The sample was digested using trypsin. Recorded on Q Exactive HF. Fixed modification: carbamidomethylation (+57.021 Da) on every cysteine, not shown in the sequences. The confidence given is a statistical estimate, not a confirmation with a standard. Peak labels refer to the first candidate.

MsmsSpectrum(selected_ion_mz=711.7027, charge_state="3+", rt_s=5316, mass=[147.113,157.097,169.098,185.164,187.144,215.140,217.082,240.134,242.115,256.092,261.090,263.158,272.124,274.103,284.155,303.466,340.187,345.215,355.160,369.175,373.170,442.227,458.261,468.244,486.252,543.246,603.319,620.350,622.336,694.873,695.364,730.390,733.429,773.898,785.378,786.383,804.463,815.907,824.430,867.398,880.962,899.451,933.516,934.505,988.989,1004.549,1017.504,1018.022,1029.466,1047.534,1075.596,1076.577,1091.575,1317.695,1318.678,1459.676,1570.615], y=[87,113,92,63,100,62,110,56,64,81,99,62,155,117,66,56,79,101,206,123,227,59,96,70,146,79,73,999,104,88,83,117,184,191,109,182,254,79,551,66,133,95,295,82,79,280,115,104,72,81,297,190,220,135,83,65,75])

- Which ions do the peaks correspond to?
  147.113 y1, 620.350 y5, 733.429 y6, 804.463 y7, 933.516 y8, 1004.549 y9, 1075.596 y10, 1317.695 y12, 694.873 y13++, 730.390 y14++, 773.898 y15++, 824.430 y16++, 880.962 y17++, 988.989 y19++, 1017.504 y20++, 157.097 b2, 272.124 b3, 373.170 b4, 486.252 b5, 603.319 y5-NH3, 458.261 y8-H2O++, 815.907 y16-NH3++, 355.160 b4-H2O, 468.244 b5-H2O, 187.144 internal-TI-CO, 215.140 internal-TI, 217.082 internal-DT, 256.092 internal-GDT-H2O, 274.103 internal-GDT

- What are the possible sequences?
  {"VGDTITSAANQAAEALPGYRK": "firm"}

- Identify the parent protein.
  Elongation factor 4 (lepA, A0ABM5LZF6), residues 280 to 300.